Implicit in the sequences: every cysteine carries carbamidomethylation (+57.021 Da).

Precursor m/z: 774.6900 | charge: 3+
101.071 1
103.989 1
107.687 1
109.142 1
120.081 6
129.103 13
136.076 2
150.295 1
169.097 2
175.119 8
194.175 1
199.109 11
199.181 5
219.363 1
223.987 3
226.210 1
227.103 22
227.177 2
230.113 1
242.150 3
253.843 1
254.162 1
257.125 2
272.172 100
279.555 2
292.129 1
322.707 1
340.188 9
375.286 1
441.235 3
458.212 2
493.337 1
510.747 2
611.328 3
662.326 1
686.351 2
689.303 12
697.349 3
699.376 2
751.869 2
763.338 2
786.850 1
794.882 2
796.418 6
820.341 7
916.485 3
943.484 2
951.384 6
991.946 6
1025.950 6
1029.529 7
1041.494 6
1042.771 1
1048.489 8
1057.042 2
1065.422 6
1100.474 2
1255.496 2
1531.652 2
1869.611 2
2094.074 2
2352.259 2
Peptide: PELTQQVFDAKNMMAACDPR (90%)
Precursor error: -5.2 ppm | Explained intensity: 73% | Backbone bonds with an ion: 12 of 19 | Protein: Tubulin beta chain (TUBB, P07437) | Location: 287-306 | Organism: Homo sapiens | Observed mass: 2321.048 Da | Order not shown by the fragments: P1-E2, D9-K11, A15-D18
Fragment assignments: 175.119 is y1+; 272.172 is y2+; 689.303 is y6+; 820.341 is y7+; 951.384 is y8+; 1065.422 is y9+; 991.946 is y17++; 1048.489 is y18++; 227.103 is b2+; 340.188 is b3+; 441.235 is b4+; 697.349 is b6+; 796.418 is b7+; 943.484 is b8+; 686.351 is b12++; 751.869 is b13++; 1025.950 is b18++; 254.162 is y2-H2O+; 1041.494 is b9-NH3+; 199.109 is a2+; 230.113 is int TQ; 257.125 is int QQ; 101.071 is Imm-Q; 120.081 is Imm-F

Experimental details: Source species: Homo sapiens. The sample: strain: K562; material: cytoplasmic fraction; extract: total protein; method: nanoLC-MS/MS Q Exactive Plus, data-dependent. The fragments were produced by HCD.